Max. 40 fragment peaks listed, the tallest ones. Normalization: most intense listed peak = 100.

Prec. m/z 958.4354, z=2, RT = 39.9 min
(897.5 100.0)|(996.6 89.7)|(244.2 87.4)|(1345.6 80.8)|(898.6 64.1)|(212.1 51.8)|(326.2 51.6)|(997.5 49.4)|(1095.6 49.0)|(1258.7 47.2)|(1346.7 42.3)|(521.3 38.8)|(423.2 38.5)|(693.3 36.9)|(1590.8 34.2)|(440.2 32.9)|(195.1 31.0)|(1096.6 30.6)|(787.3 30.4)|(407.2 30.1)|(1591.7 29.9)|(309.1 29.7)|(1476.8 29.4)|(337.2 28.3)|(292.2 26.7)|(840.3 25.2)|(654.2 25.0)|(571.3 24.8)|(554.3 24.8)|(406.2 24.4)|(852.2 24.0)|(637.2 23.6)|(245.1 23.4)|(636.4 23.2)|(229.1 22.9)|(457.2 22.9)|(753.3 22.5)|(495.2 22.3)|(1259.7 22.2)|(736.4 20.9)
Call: NPNNMSYVVGFGDNYPK, confident, 99%
Mods: none
Formula: C85H122N22O27S
Precursor error: -0.4 ppm
Share of listed intensity explained: 79%
From protein: Glucanase (Ccel_1249, B8I0N0)
Organism: Ruminiclostridium cellulolyticum
Measured neutral mass: 1914.856 Da
Termini: one end was not made by the enzyme
Fragment assignments:
195.1,b(2)-NH3
212.1,b(2)
244.2,y(2)
309.1,b(3)-NH3
326.2,b(3)
407.2,y(3)
423.2,b(4)-NH3
440.2,b(4)
521.3,y(4)
554.3,b(5)-NH3
571.3,b(5)
636.4,y(5)
693.3,y(6)
840.3,y(7)
897.5,y(8)
898.6,y(8) M+1
996.6,y(9)
997.5,y(9) M+1
1095.6,y(10)
1096.6,y(10) M+1
1258.7,y(11)
1259.7,y(11) M+1
1345.6,y(12)
1346.7,y(12) M+1
1476.8,y(13)
1590.8,y(14)
1591.7,y(14) M+1

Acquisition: Recorded for this sample: organism: Ruminiclostridium cellulolyticum + Desulfovibrio vulgaris + Methanospirillum hungatei + Methanosaeta concilii; strain: H10 + Hildenborough + JF-1 + GP6; material: cells (quad-culture cell pellet); medium: modified VM medium with 10 g/L cellulose. Digestion enzyme: trypsin. Instrument and fragmentation method: LTQ Orbitrap Elite, HCD. The fragment scans are low resolution (about ±0.5 m/z).